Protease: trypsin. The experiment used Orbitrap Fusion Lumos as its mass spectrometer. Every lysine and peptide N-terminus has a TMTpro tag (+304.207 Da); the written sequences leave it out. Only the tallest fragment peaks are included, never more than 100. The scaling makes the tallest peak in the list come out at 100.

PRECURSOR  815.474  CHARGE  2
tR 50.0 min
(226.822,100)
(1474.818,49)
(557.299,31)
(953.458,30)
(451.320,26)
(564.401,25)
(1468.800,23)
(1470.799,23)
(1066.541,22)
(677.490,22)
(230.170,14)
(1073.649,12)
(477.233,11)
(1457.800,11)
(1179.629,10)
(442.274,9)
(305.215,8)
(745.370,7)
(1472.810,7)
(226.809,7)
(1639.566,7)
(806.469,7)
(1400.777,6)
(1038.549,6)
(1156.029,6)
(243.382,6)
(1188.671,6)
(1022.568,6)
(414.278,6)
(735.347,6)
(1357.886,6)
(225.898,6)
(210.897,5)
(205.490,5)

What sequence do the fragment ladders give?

Neutral precursor mass: 1628.933 Da, from m/z 815.474 at charge 2+.

Stepping through the y ions from the C-terminus, beginning from water plus a proton (19.018):
y1 451.320: +432.302 = K(+304.21)
y2 564.401: +113.081 = L/I
y3 677.490: +113.089 = L/I
y(n) 1073.649: +396.159 = a gap, left open
y(n) 1188.671: +115.022 = D
Between the last y ion and the whole peptide (MH+): 441.27 = H with the terminal +304.21

Series: b; read from: N-terminus; start: a proton (1.007):
b1 442.274: +441.267 = H with the terminal +304.21
b2 557.299: +115.025 = D
b(n) 953.458: +396.159 = a gap, left open
b(n) 1066.541: +113.083 = L/I
b(n) 1179.629: +113.088 = L/I
The whole peptide (MH+ - H2O) lies 432.30 above the last b ion, matching K(+304.21)

These steps get as far as HD<396.159>LLK, leaving the gaps open. I and L are not distinguished.

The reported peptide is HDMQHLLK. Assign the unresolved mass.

396.159 Da is MQH, whose residues add up to 396.158.
Total: 1628.932 Da calculated, 1628.933 Da from the precursor.

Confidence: 99%
Peak assignments:
* 557.30 = b2
* 953.46 = b5
* 451.32 = y1
* 564.40 = y2
* 1066.54 = b6
* 677.49 = y3
* 1073.65 = y6
* 477.23 = b5²⁺
* 1179.63 = b7
* 442.27 = b1
* 305.22 = tag ion
* 806.47 = prec-H2O²⁺
* 1038.55 = a6
* 1188.67 = y7
* 414.28 = a1